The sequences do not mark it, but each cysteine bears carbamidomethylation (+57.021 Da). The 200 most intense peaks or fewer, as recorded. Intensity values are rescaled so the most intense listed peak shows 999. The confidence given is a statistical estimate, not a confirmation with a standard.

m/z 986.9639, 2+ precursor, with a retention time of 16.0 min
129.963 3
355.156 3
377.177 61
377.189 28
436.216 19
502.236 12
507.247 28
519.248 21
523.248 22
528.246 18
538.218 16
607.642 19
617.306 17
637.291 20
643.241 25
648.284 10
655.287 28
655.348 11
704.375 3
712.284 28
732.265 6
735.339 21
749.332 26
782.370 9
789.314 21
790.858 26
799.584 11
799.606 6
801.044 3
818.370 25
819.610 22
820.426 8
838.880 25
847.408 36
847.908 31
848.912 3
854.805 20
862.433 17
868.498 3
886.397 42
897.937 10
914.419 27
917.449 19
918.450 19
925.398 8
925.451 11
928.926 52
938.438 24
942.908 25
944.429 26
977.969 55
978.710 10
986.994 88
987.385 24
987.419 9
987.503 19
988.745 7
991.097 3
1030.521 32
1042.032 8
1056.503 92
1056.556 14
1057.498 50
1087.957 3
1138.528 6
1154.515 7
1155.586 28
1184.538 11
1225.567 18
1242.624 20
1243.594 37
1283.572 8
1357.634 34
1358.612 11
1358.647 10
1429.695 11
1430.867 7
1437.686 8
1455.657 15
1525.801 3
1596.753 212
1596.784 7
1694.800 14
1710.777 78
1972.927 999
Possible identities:
  VYNPAADSVIGHTENEEK: 99%
Modifications: none; Molecular formula: C84H129N23O32; Matched intensity: 66%; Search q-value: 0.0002; Precursor neutral mass: 1971.913 Da
Ion assignments: 519.248 y4, 648.284 y5, 749.332 y6, 886.397 y7, 1056.503 y9, 1155.586 y10, 1242.624 y11, 1357.634 y12, 1596.753 y15, 1710.777 y16, 377.177 b3, 818.370 b8, 917.449 b9, 1030.521 b10, 925.398 y8-H2O, 1138.528 y10-NH3, 1225.567 y11-NH3, 928.926 y17-NH3^2, 528.246 b5-NH3, 1437.686 b14-NH3, 977.969 prec-H2O^2, 1972.927 prec, 918.450 b9 13C, 1057.498 y9 13C, 1358.647 y12 13C

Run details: Sample species: Nicotiana benthamiana. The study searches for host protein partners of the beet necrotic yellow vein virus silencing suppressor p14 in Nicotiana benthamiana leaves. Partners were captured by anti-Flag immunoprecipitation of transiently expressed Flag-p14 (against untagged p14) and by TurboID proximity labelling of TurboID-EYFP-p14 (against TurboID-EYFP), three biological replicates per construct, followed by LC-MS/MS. Experimental condition: material: leaf; treatment: TurboID-EYFP-p14 (bait); extract: streptavidin enrichment of biotinylated proteins; dose: 200 µM biotin; time: 40 h post-infiltration plus 6 h biotin; method: timsTOF Pro 2, DDA. Digest: trypsin.